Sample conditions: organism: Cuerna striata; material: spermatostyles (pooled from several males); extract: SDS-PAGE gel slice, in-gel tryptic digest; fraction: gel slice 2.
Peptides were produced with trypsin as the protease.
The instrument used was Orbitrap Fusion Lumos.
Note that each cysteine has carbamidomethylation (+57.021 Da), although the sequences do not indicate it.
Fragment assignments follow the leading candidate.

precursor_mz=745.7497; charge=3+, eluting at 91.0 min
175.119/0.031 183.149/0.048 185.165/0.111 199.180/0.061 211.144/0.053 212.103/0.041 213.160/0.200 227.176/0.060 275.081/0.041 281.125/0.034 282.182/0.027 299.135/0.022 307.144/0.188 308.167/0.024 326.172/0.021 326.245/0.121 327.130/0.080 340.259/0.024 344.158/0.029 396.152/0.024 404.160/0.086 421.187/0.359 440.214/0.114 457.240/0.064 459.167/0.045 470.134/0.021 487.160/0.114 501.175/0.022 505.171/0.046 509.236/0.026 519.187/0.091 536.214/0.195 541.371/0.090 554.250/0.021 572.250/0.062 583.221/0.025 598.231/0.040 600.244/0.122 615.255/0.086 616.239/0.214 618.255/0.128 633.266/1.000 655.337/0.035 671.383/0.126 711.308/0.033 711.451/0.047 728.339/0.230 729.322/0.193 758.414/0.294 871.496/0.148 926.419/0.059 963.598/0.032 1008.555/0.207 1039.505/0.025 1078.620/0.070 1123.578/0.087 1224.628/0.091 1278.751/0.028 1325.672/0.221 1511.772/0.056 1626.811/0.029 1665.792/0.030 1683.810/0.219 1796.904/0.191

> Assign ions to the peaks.
y1 175.119
a2 185.165
b2 213.160
b3 326.245
int. LLL 340.259
y7 671.383
y8 758.414
y9 871.496
y10 1008.555
y11 1123.578
y12 1224.628
y13 1325.672
y15 1511.772
y16 1626.811
y17-H2O 1665.792
y17 1683.810
y18 1796.904

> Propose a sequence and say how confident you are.
VLLLLGDSVTTDHISPAGSIAR (0.99)

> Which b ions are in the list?
b2 and b3.

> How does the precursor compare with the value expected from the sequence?
Against the calculated m/z of 745.7496, the error is +0.1 ppm.

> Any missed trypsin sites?
None were missed.

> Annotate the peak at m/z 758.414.
It is y8 at m/z 758.414: the last 8 residues (SPAGSIAR), charge 1+.